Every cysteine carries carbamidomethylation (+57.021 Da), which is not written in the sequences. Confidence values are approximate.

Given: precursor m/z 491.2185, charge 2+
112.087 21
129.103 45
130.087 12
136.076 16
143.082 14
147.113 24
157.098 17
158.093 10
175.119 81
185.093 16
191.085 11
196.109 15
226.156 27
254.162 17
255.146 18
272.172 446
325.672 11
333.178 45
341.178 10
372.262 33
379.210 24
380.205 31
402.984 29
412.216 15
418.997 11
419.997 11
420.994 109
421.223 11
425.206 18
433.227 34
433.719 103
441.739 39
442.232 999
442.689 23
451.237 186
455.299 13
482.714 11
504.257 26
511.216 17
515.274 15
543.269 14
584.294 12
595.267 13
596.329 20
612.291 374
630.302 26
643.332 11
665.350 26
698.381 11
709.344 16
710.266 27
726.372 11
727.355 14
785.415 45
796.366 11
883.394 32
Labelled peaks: no ion series assigned
Interpretation: no reliable match
Precursor neutral mass: 980.422 Da

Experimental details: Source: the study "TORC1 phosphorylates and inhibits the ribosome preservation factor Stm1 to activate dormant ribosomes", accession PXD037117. Species listed for the study: Saccharomyces cerevisiae and Homo sapiens. Sample conditions: extract: phosphopeptides (Fe(III)-IMAC enrichment). The measurements were made on Orbitrap Fusion Lumos.